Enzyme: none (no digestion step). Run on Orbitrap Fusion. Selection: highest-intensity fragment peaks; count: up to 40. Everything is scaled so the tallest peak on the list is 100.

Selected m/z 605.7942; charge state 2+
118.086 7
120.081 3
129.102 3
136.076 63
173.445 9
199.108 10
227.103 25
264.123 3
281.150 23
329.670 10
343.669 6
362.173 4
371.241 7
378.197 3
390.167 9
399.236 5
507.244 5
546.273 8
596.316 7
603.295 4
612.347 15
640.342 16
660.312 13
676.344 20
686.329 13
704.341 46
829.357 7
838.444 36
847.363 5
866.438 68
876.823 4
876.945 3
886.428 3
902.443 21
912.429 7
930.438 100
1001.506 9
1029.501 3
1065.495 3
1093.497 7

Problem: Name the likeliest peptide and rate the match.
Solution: REIM(+15.99)GTPEYV (99%)

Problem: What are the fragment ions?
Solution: [(118.086, "y1"), (281.150, "y2"), (507.244, "y4"), (399.236, "b3"), (546.273, "b4"), (603.295, "b5"), (704.341, "b6"), (930.438, "b8"), (1093.497, "b9"), (640.342, "b6-CH4SO"), (686.329, "b6-H2O"), (343.669, "b6-H2O(2+)"), (866.438, "b8-CH4SO"), (912.429, "b8-H2O"), (1029.501, "b9-CH4SO"), (371.241, "a3"), (676.344, "a6"), (902.443, "a8"), (199.108, "internal TP"), (227.103, "internal PE"), (390.167, "internal EIM(+15.99)"), (136.076, "immonium Y")]

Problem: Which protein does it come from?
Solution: Serine/threonine-protein kinase 17A (STK17A, Q9UEE5), residues 221 to 230.